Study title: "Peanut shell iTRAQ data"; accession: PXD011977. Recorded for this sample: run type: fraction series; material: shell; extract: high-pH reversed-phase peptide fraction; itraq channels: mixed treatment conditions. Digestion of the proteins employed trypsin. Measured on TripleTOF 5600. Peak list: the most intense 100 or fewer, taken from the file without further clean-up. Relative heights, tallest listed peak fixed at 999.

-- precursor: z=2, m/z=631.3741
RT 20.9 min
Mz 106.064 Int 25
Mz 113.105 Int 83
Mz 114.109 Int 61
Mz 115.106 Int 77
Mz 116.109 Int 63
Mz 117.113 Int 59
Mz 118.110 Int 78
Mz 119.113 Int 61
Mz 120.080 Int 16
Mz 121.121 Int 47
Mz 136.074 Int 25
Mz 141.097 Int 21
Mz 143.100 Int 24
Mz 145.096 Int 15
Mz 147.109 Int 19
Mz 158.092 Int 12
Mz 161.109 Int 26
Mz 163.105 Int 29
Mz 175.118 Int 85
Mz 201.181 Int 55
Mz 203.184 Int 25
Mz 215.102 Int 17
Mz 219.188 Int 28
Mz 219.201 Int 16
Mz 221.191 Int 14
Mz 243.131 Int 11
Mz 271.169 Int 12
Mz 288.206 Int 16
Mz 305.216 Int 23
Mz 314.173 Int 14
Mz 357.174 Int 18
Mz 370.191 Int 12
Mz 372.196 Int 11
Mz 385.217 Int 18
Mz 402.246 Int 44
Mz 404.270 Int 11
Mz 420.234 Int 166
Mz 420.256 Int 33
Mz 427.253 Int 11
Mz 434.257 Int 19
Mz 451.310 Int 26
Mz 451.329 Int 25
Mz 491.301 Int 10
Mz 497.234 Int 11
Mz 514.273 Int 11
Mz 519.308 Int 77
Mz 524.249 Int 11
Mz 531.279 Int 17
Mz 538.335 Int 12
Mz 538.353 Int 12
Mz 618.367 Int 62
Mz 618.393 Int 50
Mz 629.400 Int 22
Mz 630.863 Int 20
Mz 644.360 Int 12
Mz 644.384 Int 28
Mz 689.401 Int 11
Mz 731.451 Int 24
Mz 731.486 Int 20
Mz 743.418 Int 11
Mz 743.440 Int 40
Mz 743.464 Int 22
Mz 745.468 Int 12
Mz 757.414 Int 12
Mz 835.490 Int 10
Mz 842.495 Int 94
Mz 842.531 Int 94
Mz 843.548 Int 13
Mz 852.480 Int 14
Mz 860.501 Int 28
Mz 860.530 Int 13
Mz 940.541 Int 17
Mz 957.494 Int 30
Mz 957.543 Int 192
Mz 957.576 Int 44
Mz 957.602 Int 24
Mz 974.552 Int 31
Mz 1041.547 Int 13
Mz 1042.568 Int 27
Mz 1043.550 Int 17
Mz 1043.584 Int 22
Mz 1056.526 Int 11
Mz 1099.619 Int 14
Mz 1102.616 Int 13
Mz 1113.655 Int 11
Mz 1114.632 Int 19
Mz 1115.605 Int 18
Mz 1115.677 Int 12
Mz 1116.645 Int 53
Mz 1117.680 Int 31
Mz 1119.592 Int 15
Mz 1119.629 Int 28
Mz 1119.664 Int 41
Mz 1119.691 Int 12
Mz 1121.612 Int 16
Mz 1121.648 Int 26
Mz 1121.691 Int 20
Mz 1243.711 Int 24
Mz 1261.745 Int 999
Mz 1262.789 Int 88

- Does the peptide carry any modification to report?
  Yes: an iTRAQ 8-plex tag on the N-terminus.

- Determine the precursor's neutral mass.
  1260.734 Da = 2 × (m/z − 1.00728).

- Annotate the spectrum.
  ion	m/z
y(1)	175.118
y(2)	288.206
y(3)	402.246
y(4)	531.279
y(5)	644.384
y(6)	743.440
y(7)	842.495
b(1)	420.234
b(2)	519.308
b(3)	618.367
b(4)	731.451
b(5)	860.501
b(6)	974.552
y(1)-NH3	158.092
y(3)-NH3	385.217
y(5)-NH3++	314.173
prec	1261.745
internal IEN	357.174
reporter ion	113.105
reporter ion	114.109
reporter ion	115.106
reporter ion	116.109
reporter ion	117.113
reporter ion	118.110
reporter ion	119.113
reporter ion	121.121

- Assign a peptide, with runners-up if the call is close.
  [iTRAQ8plex]-DVVIENLR - high, 99%

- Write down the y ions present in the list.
  y1, y2, y3, y4, y5, y6 and y7.

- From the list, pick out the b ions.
  b1, b2, b3, b4, b5 and b6.

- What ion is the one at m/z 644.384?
  It is y(5) at m/z 644.384: the last 5 residues (IENLR), charge 1+.